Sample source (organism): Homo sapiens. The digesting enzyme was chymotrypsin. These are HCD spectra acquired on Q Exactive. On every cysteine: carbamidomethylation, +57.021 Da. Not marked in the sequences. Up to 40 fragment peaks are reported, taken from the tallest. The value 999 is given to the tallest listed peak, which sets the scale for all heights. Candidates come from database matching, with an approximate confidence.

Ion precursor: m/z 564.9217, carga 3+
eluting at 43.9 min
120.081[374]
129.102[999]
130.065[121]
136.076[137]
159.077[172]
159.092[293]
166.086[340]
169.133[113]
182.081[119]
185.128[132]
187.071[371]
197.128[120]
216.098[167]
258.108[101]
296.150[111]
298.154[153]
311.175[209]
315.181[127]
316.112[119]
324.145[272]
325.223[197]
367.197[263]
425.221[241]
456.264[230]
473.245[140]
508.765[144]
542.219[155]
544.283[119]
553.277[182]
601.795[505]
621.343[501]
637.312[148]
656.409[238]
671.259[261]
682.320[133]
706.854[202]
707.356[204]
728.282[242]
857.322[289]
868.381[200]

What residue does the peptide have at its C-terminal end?
Phenylalanine, symbol F.

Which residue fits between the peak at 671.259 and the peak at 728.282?
Difference 57.023, in line with glycine (G) (residue mass 57.021).

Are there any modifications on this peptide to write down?
No.

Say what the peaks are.
120.081 [F immonium], 159.092 [W immonium], 166.086 [y_1], 296.150 [a_2], 311.175 [y_5^2], 316.112 [internal-EGE], 324.145 [b_2], 325.223 [internal-PVK], 425.221 [y_3], 456.264 [internal-PVKM], 542.219 [b_4], 621.343 [y_5], 671.259 [b_5], 728.282 [b_6], 857.322 [b_7]

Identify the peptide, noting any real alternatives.
HWSMEGESQPVKMF - confident
Probably co-isolated: EKRMATEVAADALGEEWKGY/4 at m/z 564.28, with 182.081 [y_1], 367.197 [y_3], 553.277 [y_4], 682.320 [y_5], 868.381 [y_7]